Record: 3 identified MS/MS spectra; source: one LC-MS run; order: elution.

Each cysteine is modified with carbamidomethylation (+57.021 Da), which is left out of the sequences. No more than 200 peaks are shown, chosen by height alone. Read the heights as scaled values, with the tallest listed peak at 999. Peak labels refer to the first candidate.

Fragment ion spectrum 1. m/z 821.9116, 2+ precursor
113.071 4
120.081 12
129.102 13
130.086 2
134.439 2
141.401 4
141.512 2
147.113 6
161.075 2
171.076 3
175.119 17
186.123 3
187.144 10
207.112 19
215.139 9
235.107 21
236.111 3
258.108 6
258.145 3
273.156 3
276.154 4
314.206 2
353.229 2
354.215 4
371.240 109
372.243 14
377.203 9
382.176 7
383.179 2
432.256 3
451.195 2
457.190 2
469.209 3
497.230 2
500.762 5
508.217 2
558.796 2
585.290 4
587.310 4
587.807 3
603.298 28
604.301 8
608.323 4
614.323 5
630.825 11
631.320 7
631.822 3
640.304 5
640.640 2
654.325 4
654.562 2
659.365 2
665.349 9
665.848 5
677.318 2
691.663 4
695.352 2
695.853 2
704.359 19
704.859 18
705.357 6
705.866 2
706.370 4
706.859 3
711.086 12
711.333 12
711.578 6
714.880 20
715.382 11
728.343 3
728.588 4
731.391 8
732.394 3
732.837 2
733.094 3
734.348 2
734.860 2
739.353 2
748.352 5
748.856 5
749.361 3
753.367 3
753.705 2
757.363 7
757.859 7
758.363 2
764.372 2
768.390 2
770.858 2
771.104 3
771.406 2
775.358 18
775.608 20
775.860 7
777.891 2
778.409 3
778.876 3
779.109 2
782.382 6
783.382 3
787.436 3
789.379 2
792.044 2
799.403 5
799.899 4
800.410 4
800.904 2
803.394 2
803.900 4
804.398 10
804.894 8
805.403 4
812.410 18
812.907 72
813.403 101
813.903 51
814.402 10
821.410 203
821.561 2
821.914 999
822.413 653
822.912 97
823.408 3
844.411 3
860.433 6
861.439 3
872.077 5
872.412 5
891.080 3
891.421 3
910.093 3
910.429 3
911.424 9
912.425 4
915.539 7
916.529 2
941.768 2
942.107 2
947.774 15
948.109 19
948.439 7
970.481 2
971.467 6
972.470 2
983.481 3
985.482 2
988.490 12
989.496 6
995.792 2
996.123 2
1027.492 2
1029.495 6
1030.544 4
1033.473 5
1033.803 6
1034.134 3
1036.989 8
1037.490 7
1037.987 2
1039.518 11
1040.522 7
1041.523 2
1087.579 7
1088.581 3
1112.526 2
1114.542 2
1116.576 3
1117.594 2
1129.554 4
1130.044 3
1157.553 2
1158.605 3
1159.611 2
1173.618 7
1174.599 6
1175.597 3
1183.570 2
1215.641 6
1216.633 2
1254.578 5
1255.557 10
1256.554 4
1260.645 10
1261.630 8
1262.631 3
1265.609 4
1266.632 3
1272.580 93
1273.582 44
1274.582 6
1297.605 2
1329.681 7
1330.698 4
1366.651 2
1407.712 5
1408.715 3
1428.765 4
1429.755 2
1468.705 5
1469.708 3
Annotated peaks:
821.914 → precursor++ 13C
822.413 → precursor++ 13C2
821.410 → precursor++
813.403 → precursor-NH3++ 13C
822.912 → precursor++ 13C3
812.907 → precursor-NH3++
813.903 → precursor-NH3++ 13C2
603.298 → y5+
235.107 → b2+
207.112 → a2+
704.359 → y12++
812.410 → precursor-H2O++
704.859 → y12++ 13C
129.102 → y1-H2O+
120.081 → immonium F
988.490 → y8+
630.825 → y11++
1039.518 → b9+
814.402 → precursor-NH3++ 13C3
1260.645 → y11+
377.203 → y3+
911.424 → b8+
731.391 → y6+
604.301 → y5+ 13C
1040.522 → b9+ 13C
382.176 → b3+
1173.618 → y10+
860.433 → y7+
782.382 → b7+
989.496 → y8+ 13C
971.467 → y8-NH3+
705.357 → y12++ 13C2
147.113 → y1+
748.856 → b13++ 13C
748.352 → b13++
1407.712 → y12+
276.154 → y2+
1265.609 → b11+
587.310 → y10++
912.425 → b8+ 13C
654.325 → b6+
585.290 → y5-H2O+
273.156 → internal SGK
783.382 → b7+ 13C
258.145 → y2-H2O+
1408.715 → y12+ 13C
236.111 → b2+ 13C
861.439 → y7+ 13C
1116.576 → y9+
749.361 → b13++ 13C2
469.209 → b4+
732.394 → y6+ 13C
587.807 → y10++ 13C
970.481 → y8-H2O+
764.372 → b7-H2O+
130.086 → y1-NH3+
457.190 → internal PETE
695.853 → y12-NH3++
972.470 → y8-NH3+ 13C
739.353 → b13-H2O++
558.796 → y9++
508.217 → b5-H2O+
695.352 → y12-H2O++
1366.651 → b12+
777.891 → y13++
451.195 → b4-H2O+
1041.523 → b9+ 13C2
383.179 → b3+ 13C
Matches:
#1 SFFSGKQEKPETEK at M+1: 0.90
Elemental formula: C73H112N18O25 | Cleavages seen: 12 of 13

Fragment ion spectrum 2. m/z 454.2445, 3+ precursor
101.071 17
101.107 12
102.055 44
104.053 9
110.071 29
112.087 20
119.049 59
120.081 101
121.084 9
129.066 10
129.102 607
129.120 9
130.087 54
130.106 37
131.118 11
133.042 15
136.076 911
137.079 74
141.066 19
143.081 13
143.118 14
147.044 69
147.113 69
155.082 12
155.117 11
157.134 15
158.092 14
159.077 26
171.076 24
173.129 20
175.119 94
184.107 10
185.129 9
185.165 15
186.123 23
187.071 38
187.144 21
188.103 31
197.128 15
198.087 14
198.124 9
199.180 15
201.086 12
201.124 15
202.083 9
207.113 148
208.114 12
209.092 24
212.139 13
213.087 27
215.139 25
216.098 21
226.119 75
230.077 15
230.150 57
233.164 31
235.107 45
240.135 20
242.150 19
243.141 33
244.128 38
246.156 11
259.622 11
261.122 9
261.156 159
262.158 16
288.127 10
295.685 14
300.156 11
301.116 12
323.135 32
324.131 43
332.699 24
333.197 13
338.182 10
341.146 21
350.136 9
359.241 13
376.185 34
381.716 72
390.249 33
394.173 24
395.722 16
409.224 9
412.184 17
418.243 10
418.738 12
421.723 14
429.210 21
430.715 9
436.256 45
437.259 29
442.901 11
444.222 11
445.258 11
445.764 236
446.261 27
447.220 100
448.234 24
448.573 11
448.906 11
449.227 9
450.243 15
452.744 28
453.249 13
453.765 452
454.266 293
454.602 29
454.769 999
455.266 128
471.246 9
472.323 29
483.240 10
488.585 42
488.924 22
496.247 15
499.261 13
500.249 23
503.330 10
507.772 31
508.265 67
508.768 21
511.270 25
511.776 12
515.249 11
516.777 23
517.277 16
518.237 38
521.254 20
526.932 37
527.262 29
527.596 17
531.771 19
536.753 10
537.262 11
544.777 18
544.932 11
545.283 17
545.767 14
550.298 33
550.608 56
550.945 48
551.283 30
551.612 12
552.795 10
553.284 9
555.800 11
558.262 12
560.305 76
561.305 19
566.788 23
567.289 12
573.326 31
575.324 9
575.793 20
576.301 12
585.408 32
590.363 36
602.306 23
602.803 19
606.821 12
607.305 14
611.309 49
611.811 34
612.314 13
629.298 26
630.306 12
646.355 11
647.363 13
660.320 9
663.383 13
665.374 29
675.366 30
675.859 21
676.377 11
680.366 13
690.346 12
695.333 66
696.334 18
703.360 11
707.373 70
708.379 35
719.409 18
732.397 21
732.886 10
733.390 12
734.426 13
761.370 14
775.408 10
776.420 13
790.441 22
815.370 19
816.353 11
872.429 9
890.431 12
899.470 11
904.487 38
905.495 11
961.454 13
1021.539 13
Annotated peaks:
175.119 → y1+
508.265 → y9-NH3++
102.055 → immonium E
904.487 → y8+
590.363 → y5+
188.103 → a2+
507.772 → y9-H2O++
573.326 → y10++
516.777 → y9++
790.441 → y7+
508.768 → y9-NH3++ 13C
216.098 → b2+
112.087 → immonium R-NH3
719.409 → y6+
101.071 → immonium Q
517.277 → y9++ 13C
395.722 → y7++
295.685 → y5++
158.092 → y1-NH3+
198.087 → b2-H2O+
101.107 → immonium K
905.495 → y8+ 13C
503.330 → y4+
Matches:
#1 NTLQNAESSLKR: 0.90
Elemental formula: C55H97N19O21 | Cleavages seen: 8 of 11

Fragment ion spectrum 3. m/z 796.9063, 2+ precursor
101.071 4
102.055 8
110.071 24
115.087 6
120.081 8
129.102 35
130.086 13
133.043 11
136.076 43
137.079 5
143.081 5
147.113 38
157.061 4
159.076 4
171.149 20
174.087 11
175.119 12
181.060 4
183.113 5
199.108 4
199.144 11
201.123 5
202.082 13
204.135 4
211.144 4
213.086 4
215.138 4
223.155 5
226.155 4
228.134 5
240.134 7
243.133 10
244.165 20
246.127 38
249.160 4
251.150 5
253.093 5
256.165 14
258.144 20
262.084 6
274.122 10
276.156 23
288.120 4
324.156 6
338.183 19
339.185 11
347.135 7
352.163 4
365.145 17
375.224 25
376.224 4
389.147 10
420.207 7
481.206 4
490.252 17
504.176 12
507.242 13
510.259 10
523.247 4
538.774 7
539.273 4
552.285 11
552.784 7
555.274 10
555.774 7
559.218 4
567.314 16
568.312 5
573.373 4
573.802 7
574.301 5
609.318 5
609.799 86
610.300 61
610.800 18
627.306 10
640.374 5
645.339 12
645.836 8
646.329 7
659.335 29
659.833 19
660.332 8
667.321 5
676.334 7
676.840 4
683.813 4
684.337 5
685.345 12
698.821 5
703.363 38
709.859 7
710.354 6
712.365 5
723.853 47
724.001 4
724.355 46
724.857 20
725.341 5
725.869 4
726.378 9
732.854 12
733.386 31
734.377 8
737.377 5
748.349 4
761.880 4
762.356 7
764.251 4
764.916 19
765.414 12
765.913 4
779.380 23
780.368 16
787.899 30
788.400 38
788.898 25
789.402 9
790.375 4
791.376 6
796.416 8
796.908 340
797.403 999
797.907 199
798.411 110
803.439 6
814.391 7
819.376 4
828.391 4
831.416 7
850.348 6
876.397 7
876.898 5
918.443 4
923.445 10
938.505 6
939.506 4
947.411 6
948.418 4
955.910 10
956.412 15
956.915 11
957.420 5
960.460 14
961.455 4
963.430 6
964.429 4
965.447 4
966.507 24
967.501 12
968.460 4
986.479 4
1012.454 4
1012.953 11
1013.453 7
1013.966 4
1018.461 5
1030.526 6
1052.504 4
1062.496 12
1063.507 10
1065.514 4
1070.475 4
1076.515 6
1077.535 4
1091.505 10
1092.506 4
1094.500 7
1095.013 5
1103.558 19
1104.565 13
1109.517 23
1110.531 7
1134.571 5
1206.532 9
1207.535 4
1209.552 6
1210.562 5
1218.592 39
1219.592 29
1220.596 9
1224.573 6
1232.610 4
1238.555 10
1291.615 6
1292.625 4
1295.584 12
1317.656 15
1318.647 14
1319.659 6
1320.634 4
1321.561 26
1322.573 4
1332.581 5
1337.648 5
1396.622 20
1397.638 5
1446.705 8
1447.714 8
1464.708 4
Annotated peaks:
796.908 → precursor++
609.799 → b10++
610.300 → b10++ 13C
723.853 → b12++
724.355 → b12++ 13C
136.076 → immonium Y
1218.592 → b10+
147.113 → y1+
788.400 → precursor-NH3++
129.102 → y1-H2O+
787.899 → precursor-H2O++
1219.592 → b10+ 13C
659.335 → b11++
788.898 → precursor-NH3++ 13C
375.224 → y3+
966.507 → b8+
110.071 → immonium H
276.156 → y2+
258.144 → y2-H2O+
724.857 → b12++ 13C2
659.833 → b11++ 13C
1103.558 → b9+
610.800 → b10++ 13C2
490.252 → y4+
1317.656 → b11+
256.165 → b3+
130.086 → y1-NH3+
1104.565 → b9+ 13C
552.285 → b9++
627.306 → y5+
555.274 → y8++
1220.596 → b10+ 13C2
789.402 → precursor-NH3++ 13C2
1447.714 → b12+ 13C
660.332 → b11++ 13C2
102.055 → immonium E
1446.705 → b12+
555.774 → y8++ 13C
552.784 → b9++ 13C
1224.573 → y9+
115.087 → a2+
803.439 → b7+
938.505 → a8+
640.374 → b6+
137.079 → immonium Y 13C
253.093 → internal HD
143.081 → b2+
1337.648 → y10+
481.206 → internal HDVE
1320.634 → y10-NH3+
376.224 → y3+ 13C
790.375 → y6+
725.869 → y11++
352.163 → internal HDV
939.506 → a8+ 13C
Matches:
#1 AALIDRYYHDVEK: 0.99
Elemental formula: C72H109N19O22 | Cleavages seen: 11 of 12
Further peaks fit a co-eluting peptide: NSYLCDTSHTFPHTCPPEPK/3 at m/z 796.68, with b2+ 202.082, y2+ 244.165, b3+ 365.145, y5+ 567.314, y7+ 828.391, y8+ 965.447, y9+ 1062.496

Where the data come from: Digestion enzyme: trypsin. Setup: Orbitrap Exploris 480, HCD.